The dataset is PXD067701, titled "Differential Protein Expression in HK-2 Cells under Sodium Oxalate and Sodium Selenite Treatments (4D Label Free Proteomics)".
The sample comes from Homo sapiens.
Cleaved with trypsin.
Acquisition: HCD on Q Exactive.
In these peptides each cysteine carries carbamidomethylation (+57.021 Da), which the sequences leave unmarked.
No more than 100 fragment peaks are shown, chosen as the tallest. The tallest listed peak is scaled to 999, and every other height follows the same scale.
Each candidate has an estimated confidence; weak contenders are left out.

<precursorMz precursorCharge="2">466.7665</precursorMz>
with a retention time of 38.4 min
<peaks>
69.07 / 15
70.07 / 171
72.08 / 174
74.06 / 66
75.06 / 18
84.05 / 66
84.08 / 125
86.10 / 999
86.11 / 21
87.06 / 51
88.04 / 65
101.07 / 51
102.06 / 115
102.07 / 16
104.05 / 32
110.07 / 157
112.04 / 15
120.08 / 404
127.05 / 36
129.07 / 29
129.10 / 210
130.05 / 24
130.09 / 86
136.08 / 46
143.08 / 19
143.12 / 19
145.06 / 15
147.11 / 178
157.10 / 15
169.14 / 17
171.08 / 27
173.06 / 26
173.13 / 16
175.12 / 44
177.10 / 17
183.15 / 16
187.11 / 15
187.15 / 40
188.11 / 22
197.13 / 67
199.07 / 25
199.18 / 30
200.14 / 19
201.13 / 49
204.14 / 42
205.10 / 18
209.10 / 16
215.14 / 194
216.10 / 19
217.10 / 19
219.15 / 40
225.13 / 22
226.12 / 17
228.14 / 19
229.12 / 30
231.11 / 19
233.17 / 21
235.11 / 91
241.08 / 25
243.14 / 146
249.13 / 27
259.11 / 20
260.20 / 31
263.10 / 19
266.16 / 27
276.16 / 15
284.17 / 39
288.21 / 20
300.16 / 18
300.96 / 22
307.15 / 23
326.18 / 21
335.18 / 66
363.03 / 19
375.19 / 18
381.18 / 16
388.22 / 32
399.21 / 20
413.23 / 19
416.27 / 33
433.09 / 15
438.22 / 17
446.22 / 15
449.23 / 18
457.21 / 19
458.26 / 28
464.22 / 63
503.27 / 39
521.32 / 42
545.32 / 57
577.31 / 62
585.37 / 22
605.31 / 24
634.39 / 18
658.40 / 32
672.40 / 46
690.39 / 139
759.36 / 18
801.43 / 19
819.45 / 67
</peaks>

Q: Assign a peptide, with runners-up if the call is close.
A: {"LEIIEGMK": "99%"}

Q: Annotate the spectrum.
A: 86.10 [immonium L/I], 129.10 [y1-H2O+], 215.14 [a2+], 147.11 [y1+], 243.14 [b2+], 690.39 [y6+], 84.08 [immonium K-NH3], 102.06 [immonium E], 130.09 [y1-NH3+], 819.45 [y7+], 84.05 [immonium E-H2O], 335.18 [y3+], 464.22 [y4+], 577.31 [y5+], 104.05 [immonium M], 458.26 [precursor-NH3++], 225.13 [b2-H2O+], 801.43 [y7-H2O+], 300.16 [IEG internal], 446.22 [y4-H2O+]

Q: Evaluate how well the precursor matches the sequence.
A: Theory gives m/z 466.7597; the error is then +14.6 ppm.

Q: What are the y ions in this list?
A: y1, y3, y4, y5, y6 and y7.